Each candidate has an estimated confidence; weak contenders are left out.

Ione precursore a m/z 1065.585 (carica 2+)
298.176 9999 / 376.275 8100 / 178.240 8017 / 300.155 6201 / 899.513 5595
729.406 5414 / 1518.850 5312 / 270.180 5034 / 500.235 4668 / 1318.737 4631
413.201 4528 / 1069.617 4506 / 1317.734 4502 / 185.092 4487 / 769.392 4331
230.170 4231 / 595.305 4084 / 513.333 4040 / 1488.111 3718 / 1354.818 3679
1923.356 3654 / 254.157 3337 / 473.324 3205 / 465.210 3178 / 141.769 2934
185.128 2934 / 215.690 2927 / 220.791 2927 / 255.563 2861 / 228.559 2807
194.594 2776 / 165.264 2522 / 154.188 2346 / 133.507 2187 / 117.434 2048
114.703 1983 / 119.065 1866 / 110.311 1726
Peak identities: 376.275 (y1), 513.333 (y2), 729.406 (y4), 899.513 (y6), 1069.617 (y8), 1317.734 (y10), 185.092 (b2), 298.176 (b3), 413.201 (b4), 500.235 (b5), 595.305 (b6-H2O), 270.180 (a3), 185.128 (int(AL)), 300.155 (int(ALD)), 230.170 (tag ion), 1318.737 (y10 13C)
Possible peptides:
1) [+42.0106]-AALDSLSLFTGLGLSEHK[+229.1629] | firm, 99%
Molecular formula: C93[13C]4H157N22[15N]O30 | Calculated monoisotopic mass: 2129.1571 Da | Intensity explained: 54% | Backbone bonds with an ion: 10 of 17 | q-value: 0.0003 | From protein: glutamine--tRNA ligase (QARS1, A0ABI8ASW9) | Taxon: Felis catus | Measured neutral mass: 2129.155 Da | Residues the ladder does not order: A1-A2, L6-L8, F9-T10, G11-L12, G13-L14, S15-E16

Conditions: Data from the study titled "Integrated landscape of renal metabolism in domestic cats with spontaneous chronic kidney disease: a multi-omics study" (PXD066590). Organism: Felis catus. Protease used: trypsin. Acquisition was done on Orbitrap Fusion Lumos.